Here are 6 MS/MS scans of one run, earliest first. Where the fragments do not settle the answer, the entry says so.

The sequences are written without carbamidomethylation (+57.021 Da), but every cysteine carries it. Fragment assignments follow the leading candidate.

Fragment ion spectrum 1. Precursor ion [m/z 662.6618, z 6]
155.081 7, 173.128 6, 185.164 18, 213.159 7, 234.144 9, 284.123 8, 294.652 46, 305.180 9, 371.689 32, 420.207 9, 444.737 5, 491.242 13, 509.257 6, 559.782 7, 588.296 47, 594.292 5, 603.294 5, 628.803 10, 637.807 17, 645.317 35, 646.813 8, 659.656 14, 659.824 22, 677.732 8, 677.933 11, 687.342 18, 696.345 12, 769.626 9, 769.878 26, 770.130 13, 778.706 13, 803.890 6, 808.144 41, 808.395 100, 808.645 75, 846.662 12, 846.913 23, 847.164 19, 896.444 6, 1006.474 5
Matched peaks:
* 234.144 = y2 +SK
* 305.180 = y3 +A
* 420.207 = y4 +D
* 491.242 = y5 +A
* 588.296 = y6 +P
* 294.652 = y6 2+
* 645.317 = y7 +G
* 371.689 = y8 2+ +P
* 896.444 = y10 +PG
* 778.706 = y24 3+
* 213.159 = b2 +LV
* 444.737 = b8 2+
* 509.257 = b9 2+ +E
* 559.782 = b10 2+ +T
* 603.294 = b11 2+ +S
* 646.813 = b12 2+ +S
* 696.345 = b13 2+ +V
* 769.878 = b14 2+ +F
* 594.292 = b11-H2O 2+
* 637.807 = b12-H2O 2+
* 687.342 = b13-H2O 2+
* 185.164 = a2
* 659.656 = precursor-H2O 6+
* 659.824 = precursor-NH3 6+
* 155.081 = internal PG
* 284.123 = internal PAD
Likeliest peptide: LVSNHSLHETSSVFVDSLTKATCAPQHGAPGPGPADASK (prob. 0.90)
Monoisotopic mass: 3969.9279 Da | Neutral mass: 3969.927 Da

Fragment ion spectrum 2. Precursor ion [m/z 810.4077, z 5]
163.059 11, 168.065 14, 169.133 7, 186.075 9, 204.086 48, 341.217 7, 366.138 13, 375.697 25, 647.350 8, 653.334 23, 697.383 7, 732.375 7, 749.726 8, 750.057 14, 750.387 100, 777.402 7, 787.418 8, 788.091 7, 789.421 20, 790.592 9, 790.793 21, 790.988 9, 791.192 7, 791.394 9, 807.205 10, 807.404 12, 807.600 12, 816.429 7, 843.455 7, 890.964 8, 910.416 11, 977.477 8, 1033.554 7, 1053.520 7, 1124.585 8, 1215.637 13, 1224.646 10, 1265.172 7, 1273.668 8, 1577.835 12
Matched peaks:
* 653.334 = y6
* 750.387 = y7 +P
* 375.697 = y7 2+
* 910.416 = y8 +C
* 790.592 = y36 5+
* 647.350 = b12 2+
* 749.726 = b20 3+
* 787.418 = b21 3+ +I
* 816.429 = b22 3+ +S
* 1273.668 = b23 2+ +V
* 732.375 = y7-H2O
* 1215.637 = b22-NH3 2+
* 1265.172 = b23-NH3 2+
* 169.133 = a2
* 341.217 = internal IQV
* 750.057 = b20 3+ iso1
* 790.793 = y36 5+ iso1
* 790.988 = y36 5+ iso2
* 791.192 = y36 5+ iso3
Likeliest peptide: VPGGLAEHKYIQVVYLHNNNISVVGSSDFCPPGHNTK (prob. 0.60)
Neutral mass: 4047.002 Da

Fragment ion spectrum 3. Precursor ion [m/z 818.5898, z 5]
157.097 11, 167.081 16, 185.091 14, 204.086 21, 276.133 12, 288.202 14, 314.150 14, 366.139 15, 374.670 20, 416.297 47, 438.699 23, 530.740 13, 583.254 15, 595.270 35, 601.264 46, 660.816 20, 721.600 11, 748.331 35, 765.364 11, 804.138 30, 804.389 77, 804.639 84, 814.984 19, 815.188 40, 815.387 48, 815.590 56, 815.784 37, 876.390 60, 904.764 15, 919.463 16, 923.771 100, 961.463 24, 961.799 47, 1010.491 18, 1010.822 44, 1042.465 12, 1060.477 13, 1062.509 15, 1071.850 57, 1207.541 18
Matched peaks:
* 416.297 = y3 +IRK
* 919.463 = y7
* 1062.509 = y17 2+
* 904.764 = y23 3+
* 923.771 = y24 3+ +G
* 961.463 = y25 3+ +I
* 1010.491 = y26 3+ +F
* 1071.850 = y28 3+ +PS
* 601.264 = b5
* 748.331 = b6 +F
* 876.390 = b7 +Q
* 1060.477 = b9 +PS
* 1207.541 = b10 +F
* 583.254 = b5-H2O
* 1042.465 = b9-H2O
* 814.984 = precursor-H2O 5+
* 815.188 = precursor-NH3 5+
* 157.097 = internal PS-CO
* 167.081 = internal PS-H2O
* 185.091 = internal PS
* 276.133 = internal FQ
* 815.387 = precursor-NH3 5+ iso1
* 815.590 = precursor-NH3 5+ iso2
* 815.784 = precursor-NH3 5+ iso3
* 961.799 = y25 3+ iso1
* 1010.822 = y26 3+ iso1
Likeliest peptide: CPETLFQPSFIGMESAGIHETTYNSIMKCDIDIRK (prob. 0.90)
Monoisotopic mass: 4087.9152 Da | Neutral mass: 4087.913 Da

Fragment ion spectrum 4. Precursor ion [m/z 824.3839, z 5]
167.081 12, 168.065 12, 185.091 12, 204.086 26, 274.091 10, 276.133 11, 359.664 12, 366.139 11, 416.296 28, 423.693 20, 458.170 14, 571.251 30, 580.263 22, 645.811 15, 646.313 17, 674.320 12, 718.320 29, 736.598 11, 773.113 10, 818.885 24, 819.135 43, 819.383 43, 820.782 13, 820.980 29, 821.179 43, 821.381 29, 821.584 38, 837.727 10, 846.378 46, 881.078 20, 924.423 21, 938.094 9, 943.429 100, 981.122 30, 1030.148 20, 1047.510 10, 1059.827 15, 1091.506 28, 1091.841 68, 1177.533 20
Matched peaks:
* 416.296 = y3 +IRK
* 1047.510 = y17 2+
* 837.727 = y21 3+
* 924.423 = y23 3+ +ME
* 981.122 = y25 3+ +LG
* 1030.148 = y26 3+ +F
* 1091.506 = y28 3+ +PS
* 458.170 = b4
* 571.251 = b5 +L
* 718.320 = b6 +F
* 846.378 = b7 +Q
* 943.429 = b8 +P
* 1177.533 = b10 +SF
* 820.782 = precursor-H2O 5+
* 820.980 = precursor-NH3 5+
* 167.081 = internal PS-H2O
* 185.091 = internal PS
* 276.133 = internal FQ
* 821.179 = precursor-NH3 5+ iso1
* 821.381 = precursor-NH3 5+ iso2
* 821.584 = precursor-NH3 5+ iso3
* 1091.841 = y28 3+ iso1
Likeliest peptide: CPEALFQPSFLGMESCGIHETTFNSIMKCDVDIRK (prob. 0.90)
Monoisotopic mass: 4116.8876 Da | Neutral mass: 4116.883 Da

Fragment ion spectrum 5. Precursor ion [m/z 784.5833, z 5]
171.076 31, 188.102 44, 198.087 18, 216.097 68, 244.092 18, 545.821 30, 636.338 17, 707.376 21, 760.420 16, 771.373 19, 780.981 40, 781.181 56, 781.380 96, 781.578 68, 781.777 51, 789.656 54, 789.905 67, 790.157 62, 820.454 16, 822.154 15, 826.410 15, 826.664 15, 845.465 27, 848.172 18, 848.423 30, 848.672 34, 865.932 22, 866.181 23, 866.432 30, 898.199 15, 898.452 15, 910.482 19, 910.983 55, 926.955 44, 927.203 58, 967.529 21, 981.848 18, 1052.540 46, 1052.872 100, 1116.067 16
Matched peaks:
* 545.821 = y9 2+
* 760.420 = y13 2+
* 845.465 = y15 2+ +GI
* 910.983 = y16 2+ +M
* 967.529 = y17 2+ +L
* 1116.067 = y19 2+ +CH
* 981.848 = y26 3+
* 1052.540 = y28 3+ +PD
* 216.097 = b2 +NT
* 198.087 = b2-H2O
* 188.102 = a2
* 780.981 = precursor-H2O 5+
* 781.181 = precursor-NH3 5+
* 781.380 = precursor-NH3 5+ iso1
* 781.578 = precursor-NH3 5+ iso2
* 781.777 = precursor-NH3 5+ iso3
* 1052.872 = y28 3+ iso1
Likeliest peptide: NTDQASM(ox)PDNTAAQKVCHLMGINVTDFTRSILTPR (prob. 0.90)
Monoisotopic mass: 3917.8822 Da | Neutral mass: 3917.880 Da

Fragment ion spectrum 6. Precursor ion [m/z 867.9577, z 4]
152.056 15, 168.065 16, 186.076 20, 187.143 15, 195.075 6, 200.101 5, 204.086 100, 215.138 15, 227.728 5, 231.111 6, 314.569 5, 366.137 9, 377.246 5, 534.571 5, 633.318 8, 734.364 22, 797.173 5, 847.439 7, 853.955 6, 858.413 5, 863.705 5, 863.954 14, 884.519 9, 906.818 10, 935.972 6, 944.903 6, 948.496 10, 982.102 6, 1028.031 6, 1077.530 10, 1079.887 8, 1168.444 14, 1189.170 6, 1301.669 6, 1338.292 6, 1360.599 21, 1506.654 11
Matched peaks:
* 633.318 = y6
* 734.364 = y7 +T
* 948.496 = y9 +TI
* 1077.530 = y10 +E
* 935.972 = y17 2+
* 1028.031 = y19 2+ +IA
* 215.138 = b2 +TL
* 1301.669 = b12
* 187.143 = a2
* 863.705 = precursor-NH3 4+
* 863.954 = precursor-NH3 4+ iso1
Likeliest peptide: TLAQLNPESSLFIIASKTFTTQETITNAETAK (prob. 0.90)
Monoisotopic mass: 3467.8035 Da | Neutral mass: 3467.802 Da

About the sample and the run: Tissue samples come in paired C and N pieces from nine donors (G2–G10), possibly cancer and adjacent normal tissue. Plasma and RB samples were processed in triplicate with additional pretreatment variants (SMSC, RPR). The protein sample was treated with trypsin for digestion. These are HCD spectra.